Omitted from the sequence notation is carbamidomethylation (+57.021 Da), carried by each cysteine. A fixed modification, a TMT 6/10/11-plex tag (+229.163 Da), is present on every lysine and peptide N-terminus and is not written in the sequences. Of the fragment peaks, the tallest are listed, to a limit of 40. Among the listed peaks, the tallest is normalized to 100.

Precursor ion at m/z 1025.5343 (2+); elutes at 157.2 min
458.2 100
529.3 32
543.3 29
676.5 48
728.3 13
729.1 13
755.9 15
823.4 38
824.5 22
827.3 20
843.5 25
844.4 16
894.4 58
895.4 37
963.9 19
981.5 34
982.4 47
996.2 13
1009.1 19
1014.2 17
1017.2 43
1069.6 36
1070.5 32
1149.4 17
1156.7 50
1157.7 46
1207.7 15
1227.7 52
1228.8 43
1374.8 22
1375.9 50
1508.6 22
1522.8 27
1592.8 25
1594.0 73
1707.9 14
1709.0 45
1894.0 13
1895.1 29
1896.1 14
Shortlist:
1. IDAFFASPENWPLTGR (prob. 99%)
Modified residues: only the fixed ones | Mass error: +0.9 ppm | Bonds covered: 9 of 15 | Protein match: Parp8 protein (PAPYR_2539, A0ABQ8UPK0) | Neutral mass: 2049.054 Da | Residues whose order the peaks leave open: P8-E9, N10-W11, P12-R16
Labelled peaks: b2+ at 458.2; b3+ at 529.3; y5+ at 543.3; b4+ at 676.5; b5+ at 823.4; b5+ M+1 at 824.5; y7+ at 843.5; y7+ M+1 at 844.4; b6+ at 894.4; b6+ M+1 at 895.4; b7+ at 981.5; y9+ at 1069.6; y10+ at 1156.7; y10+ M+1 at 1157.7; b9+ at 1207.7; y11+ at 1227.7; y11+ M+1 at 1228.8; y12+ at 1374.8; y14+ at 1592.8; y15+ at 1707.9

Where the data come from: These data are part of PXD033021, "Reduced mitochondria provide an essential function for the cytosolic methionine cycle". The sample under study is from Paratrimastix pyriformis. Conditions of this sample: material: cells; tmt channels: differential centrifugation subcellular fractions (LOPIT). The digest was prepared with trypsin. The peptide ions were fragmented by CID; the mass spectrometer was Orbitrap Fusion. Fragment masses are of low resolution, good to about 0.5 m/z.